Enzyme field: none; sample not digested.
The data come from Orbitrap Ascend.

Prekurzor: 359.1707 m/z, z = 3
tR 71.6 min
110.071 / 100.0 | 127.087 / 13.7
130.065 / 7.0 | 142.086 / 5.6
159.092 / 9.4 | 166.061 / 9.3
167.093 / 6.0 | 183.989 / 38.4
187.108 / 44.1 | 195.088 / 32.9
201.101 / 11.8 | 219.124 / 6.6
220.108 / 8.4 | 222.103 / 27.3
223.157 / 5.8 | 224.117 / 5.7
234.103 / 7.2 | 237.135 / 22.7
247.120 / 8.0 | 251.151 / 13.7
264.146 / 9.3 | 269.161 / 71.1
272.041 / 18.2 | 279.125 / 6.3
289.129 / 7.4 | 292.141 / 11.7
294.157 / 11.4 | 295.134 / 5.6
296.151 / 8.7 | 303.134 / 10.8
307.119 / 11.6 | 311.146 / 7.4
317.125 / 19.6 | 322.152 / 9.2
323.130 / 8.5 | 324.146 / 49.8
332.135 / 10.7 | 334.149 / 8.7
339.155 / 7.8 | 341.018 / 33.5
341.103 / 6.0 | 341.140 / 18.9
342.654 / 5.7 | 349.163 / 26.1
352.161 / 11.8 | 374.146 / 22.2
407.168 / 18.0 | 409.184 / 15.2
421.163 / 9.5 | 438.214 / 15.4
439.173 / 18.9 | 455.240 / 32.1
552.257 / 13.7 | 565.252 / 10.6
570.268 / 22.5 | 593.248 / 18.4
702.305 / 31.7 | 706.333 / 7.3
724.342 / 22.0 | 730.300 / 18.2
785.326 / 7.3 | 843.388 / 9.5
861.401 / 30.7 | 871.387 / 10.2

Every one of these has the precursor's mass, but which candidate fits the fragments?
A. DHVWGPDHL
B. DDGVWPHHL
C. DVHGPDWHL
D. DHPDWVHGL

Chosen: C (DVHGPDWHL). Count of matched b and y ions: 3 for A, 1 for B, 7 for C and 0 for D.

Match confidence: confident
Peak identities: 110.071 immonium H; 159.092 immonium W; 187.108 a2; 251.151 y2-H2O; 269.161 y2; 292.141 int. HGP; 294.157 int. VHG; 334.149 b3-H2O; 352.161 b3; 407.168 int. HGPD; 409.184 b4; 439.173 int. DWH; 455.240 y3; 552.257 y4-H2O; 570.268 y4; 706.333 y6-H2O; 724.342 y6; 843.388 y7-H2O; 861.401 y7